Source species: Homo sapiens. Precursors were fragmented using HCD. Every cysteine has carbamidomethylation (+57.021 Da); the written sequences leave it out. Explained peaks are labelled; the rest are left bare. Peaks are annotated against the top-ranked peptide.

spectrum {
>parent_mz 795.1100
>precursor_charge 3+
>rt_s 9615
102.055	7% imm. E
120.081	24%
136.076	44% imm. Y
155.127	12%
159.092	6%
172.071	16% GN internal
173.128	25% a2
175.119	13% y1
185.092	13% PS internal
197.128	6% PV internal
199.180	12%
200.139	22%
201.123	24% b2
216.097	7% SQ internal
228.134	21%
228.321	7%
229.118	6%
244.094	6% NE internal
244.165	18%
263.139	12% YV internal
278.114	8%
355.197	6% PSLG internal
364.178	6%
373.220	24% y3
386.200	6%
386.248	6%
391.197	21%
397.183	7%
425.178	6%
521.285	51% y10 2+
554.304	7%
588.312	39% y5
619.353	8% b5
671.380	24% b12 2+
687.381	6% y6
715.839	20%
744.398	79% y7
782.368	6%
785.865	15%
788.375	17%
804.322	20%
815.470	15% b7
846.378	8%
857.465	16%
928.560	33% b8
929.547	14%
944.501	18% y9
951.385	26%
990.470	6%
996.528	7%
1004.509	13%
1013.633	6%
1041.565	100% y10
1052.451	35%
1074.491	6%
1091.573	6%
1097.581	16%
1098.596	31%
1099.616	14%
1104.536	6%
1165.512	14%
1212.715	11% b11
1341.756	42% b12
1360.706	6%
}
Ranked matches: {"SLYVRPVLIGNEPSLGVSQPTR picked at isotope +1": "90%"}
Modified residues: none
Chemical formula: C106H176N30O32
Explained intensity: 56%
Backbone bonds with an ion: 12 of 21
Protein match: Branched-chain-amino-acid aminotransferase, mitochondrial (BCAT2, O15382)
Organism: Homo sapiens
Precursor neutral mass: 2382.308 Da (M+1 peak)